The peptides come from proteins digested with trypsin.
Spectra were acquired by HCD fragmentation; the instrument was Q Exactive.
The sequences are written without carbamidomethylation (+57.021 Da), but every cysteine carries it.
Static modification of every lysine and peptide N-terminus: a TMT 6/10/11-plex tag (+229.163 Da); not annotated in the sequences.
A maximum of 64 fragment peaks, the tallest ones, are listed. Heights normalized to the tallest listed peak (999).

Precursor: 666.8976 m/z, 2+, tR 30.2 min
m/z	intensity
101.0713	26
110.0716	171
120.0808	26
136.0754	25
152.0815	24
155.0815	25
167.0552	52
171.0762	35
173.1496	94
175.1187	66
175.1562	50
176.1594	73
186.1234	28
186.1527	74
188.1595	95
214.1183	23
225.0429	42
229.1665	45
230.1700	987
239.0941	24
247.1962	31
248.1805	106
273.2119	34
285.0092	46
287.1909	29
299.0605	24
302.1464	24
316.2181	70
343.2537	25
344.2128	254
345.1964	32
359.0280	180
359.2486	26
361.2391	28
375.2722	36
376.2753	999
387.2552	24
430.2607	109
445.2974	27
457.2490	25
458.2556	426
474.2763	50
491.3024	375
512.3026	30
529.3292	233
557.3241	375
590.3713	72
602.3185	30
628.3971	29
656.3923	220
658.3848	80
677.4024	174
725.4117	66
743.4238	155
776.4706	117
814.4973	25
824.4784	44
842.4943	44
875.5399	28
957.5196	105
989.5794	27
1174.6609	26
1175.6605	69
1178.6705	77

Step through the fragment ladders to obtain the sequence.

For the precursor at m/z 666.8976 in charge state 2+, the neutral mass is 1331.781 Da.

y series, read from the C-terminus, beginning at water plus a proton (19.018):
y1 376.2753: +357.2575 = K(+229.16)
y2 491.3024: +115.0271 = a gap consistent with D
y3 590.3713: +99.0689 = V
y4 677.4024: +87.0311 = S
y5 776.4706: +99.0682 = V
y6 875.5399: +99.0693 = V
y7 989.5794: +114.0395 = N
Difference between MH+ and the last y ion: 343.21 = N with the terminal +229.16

From the N-terminus, the b series, with one proton (1.007) as its origin:
b1 344.2128: +343.2055 = N with the terminal +229.16
b2 458.2556: +114.0428 = N
b3 557.3241: +99.0685 = V
b4 656.3923: +99.0682 = V
b5 743.4238: +87.0315 = S
b6 842.4943: +99.0705 = V
b7 957.5196: +115.0253 = a gap consistent with D
Last b ion to whole peptide (MH+, less water): 357.26 = K(+229.16)

Result: NNVVSV<gap 115.0253>K, incomplete where a mass is shown.

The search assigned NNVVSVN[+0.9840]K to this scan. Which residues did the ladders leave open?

Gap 115.0253 -> N[+0.9840] (115.027)
The whole peptide comes to 1331.781 Da, against 1331.781 measured.

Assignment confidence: confident
Assigned peaks: 186.1234 [int. NV-CO], 214.1183 [int. NV], 230.1700 [tag ion], 316.2181 [a1], 344.2128 [b1], 359.2486 [y1-NH3], 376.2753 [y1], 430.2607 [a2], 458.2556 [b2], 474.2763 [y2-NH3], 491.3024 [y2], 529.3292 [a3], 557.3241 [b3], 590.3713 [y3], 628.3971 [a4], 656.3923 [b4], 658.3848 [p-NH3++], 677.4024 [y4], 725.4117 [b5-H2O], 743.4238 [b5], 776.4706 [y5], 814.4973 [a6], 824.4784 [b6-H2O], 842.4943 [b6], 875.5399 [y6], 957.5196 [b7], 989.5794 [y7]